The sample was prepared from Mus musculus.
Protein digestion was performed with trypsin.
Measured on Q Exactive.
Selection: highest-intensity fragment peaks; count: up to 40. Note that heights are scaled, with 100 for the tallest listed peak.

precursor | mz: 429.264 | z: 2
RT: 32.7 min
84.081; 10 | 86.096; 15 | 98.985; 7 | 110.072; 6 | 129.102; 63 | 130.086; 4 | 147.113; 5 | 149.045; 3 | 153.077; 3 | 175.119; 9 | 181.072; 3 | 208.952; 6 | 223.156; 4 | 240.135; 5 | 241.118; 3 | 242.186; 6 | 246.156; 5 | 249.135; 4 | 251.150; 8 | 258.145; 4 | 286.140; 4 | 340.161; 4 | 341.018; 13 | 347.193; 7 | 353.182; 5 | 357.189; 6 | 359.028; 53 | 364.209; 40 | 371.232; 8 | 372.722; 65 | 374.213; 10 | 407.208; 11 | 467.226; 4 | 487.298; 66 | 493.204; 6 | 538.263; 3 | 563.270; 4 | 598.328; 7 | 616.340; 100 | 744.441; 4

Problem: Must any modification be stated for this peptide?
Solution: None.

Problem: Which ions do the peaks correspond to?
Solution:
- 175.119: y1
- 246.156: y2
- 374.213: y3
- 487.298: y4
- 616.340: y5
- 744.441: y6
- 372.722: y6 2+
- 242.186: b2
- 371.232: b3
- 357.189: y3-NH3
- 598.328: y5-H2O
- 364.209: y6-NH3 2+
- 240.135: int. KE-H2O
- 258.145: int. KE
- 84.081: imm K-NH3
- 86.096: imm L/I

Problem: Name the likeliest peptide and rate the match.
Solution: IKELQAR [0.90]

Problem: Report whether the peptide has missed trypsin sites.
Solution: Missed cleavage count: 1; located after K2.

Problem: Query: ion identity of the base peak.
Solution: m/z 616.340 is assigned as y5, that is, the last 5 residues (ELQAR), charge 1+.

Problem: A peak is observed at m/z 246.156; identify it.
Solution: The identity of the m/z 246.156 peak is y2: the last 2 residues (AR), charge 1+.